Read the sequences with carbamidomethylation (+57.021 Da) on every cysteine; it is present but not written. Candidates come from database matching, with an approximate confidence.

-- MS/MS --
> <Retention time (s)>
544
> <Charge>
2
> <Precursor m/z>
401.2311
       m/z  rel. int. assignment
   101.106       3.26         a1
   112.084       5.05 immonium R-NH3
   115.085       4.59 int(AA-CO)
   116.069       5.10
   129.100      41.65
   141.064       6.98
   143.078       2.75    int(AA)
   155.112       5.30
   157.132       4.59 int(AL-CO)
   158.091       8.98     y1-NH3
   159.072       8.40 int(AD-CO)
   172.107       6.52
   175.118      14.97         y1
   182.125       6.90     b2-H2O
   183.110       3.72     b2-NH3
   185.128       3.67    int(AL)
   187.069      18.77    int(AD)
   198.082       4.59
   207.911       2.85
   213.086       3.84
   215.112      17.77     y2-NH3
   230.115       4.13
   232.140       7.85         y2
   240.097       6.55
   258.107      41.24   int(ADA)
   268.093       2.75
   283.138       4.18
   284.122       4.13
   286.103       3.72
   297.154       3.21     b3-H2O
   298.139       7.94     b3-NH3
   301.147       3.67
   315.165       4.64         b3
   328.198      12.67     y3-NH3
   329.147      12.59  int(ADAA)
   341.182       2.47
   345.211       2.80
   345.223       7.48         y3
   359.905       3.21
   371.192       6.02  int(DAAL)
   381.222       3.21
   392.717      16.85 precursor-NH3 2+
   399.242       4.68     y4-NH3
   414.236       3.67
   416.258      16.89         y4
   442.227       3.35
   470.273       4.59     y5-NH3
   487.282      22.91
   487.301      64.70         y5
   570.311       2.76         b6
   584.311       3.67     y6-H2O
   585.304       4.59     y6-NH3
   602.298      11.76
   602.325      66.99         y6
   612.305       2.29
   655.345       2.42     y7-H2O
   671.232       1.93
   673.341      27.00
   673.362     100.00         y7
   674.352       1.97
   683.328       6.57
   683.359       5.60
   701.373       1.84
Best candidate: KADAALGR
Confidence: 99%
Runners-up: n/a
Monoisotopic mass: 800.4505 Da
Mass error: -3.5 ppm
Matched intensity: 71%
Bond coverage: 7 of 7
Measured neutral mass: 800.448 Da
Order not fixed by the main ion series: none

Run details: The study checks expression of a recombinant fusion protein (MPB70 C-terminal region with the SARS-CoV-2 spike receptor-binding domain) in Mycobacterium bovis BCG. Culture filtrate and cell lysate of parental BCG and recombinant BCG 70C-RBD were separated by SDS-PAGE, and bands near 40 and 60 kDa were analysed by LC-MS/MS. The sample: organism: Mycobacterium bovis BCG; medium: Sauton medium; extract: SDS-PAGE gel band, in-gel trypsin digest. Proteolysis: trypsin. Data acquired on TripleTOF 5600.